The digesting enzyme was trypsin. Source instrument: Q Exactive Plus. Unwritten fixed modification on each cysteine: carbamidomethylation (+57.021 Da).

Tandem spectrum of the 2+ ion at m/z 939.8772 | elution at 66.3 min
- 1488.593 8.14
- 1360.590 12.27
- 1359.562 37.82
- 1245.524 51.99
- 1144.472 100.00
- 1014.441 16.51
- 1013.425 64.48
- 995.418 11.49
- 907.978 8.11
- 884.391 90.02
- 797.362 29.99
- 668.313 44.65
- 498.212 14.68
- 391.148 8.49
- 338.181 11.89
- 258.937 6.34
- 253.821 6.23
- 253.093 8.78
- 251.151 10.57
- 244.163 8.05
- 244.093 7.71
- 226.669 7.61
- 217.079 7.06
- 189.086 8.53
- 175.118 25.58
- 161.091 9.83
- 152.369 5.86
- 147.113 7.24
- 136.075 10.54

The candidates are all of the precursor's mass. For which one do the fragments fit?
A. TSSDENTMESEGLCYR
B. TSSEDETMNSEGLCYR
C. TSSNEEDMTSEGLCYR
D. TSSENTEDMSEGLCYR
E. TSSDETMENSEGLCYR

TSSDENTMESEGLCYR, option A.

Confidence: high
Peak annotations: Imm-Y 136.075, a2 161.091, y1 175.118, b2 189.086, internal ES 217.079, internal EN 244.093, y2 338.181, b4 391.148, y3 498.212, y5 668.313, y6 797.362, y7 884.391, y8-H2O 995.418, y8 1013.425, y9 1144.472, y10 1245.524, y11 1359.562, y12 1488.593